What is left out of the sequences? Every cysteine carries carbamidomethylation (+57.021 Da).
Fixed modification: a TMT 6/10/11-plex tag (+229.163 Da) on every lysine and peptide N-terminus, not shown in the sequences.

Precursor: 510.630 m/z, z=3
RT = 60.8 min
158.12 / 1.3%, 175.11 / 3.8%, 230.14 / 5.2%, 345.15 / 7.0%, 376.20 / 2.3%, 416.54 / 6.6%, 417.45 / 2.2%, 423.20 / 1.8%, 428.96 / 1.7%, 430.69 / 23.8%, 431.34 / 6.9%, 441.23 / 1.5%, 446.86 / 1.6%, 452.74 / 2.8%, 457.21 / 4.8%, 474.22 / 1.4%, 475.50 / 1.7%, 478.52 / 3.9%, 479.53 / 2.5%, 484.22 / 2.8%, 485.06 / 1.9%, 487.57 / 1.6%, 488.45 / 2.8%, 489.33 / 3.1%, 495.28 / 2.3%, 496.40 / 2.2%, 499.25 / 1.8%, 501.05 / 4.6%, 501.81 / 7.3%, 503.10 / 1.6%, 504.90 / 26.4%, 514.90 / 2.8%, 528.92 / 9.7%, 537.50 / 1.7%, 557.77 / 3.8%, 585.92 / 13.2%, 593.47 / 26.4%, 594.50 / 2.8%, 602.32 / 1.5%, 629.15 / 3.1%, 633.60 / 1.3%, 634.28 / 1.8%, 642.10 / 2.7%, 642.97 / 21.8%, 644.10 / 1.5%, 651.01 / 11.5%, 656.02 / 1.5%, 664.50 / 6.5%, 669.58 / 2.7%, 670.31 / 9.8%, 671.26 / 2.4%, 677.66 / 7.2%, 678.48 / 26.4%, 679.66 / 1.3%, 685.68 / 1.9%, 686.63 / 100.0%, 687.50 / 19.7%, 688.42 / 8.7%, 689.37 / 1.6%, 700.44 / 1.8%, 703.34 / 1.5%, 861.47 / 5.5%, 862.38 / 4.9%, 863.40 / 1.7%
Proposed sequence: DASKPVNNAR
How sure: 99%
PTMs: only the fixed ones
Calculated mass: 1528.8727 Da
Backbone bonds with an ion: 7 of 9
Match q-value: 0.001
Source protein: Filamin A (Flna, A0A8I5ZV49)
Position in protein: 217-226
Order not fixed by the main ion series: S3-K4, P5-V6
Explained peaks: y1 175.11, y6 670.31, y8++ 557.77, y9++ 593.47, b1 345.15, b4++ 430.69, b6++ 528.92, b7++ 585.92, b8++ 642.97, b9++ 678.48, y4-NH3 457.21, p-H2O+++ 504.90, y6 13C 671.26

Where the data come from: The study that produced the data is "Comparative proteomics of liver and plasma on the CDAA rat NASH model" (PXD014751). The origin of the sample is Rattus norvegicus. The sample: strain: Han Wistar (RjHan:WI); time: 12 weeks on diet; diet: CDAA and CSAA animals mixed in one TMT plex. Proteolysis was carried out with trypsin. The peptide ions were fragmented by CID; the mass spectrometer was Orbitrap Fusion Lumos. Fragment masses are of low resolution, good to about 0.5 m/z.